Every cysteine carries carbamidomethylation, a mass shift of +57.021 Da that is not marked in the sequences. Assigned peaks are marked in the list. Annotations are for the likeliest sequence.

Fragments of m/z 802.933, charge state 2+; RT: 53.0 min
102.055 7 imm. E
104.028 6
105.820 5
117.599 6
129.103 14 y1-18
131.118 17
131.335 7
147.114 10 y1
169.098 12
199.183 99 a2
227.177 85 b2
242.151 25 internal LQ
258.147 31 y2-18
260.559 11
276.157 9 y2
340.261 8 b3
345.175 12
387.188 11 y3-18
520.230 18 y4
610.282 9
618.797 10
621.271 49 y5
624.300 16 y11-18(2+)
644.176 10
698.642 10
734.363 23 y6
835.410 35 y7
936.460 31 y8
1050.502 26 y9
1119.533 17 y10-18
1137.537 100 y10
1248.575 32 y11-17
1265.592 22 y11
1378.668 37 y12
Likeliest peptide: LILQSNTTLTDEEK - 0.99
Modified residues: none
Matched intensity: 86%
Neutral mass: 1603.851 Da
Stretches of unproven order: D11-E12

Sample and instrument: Peptides were produced with trypsin as the protease. Fragmentation by HCD; spectra measured on Orbitrap Fusion Lumos.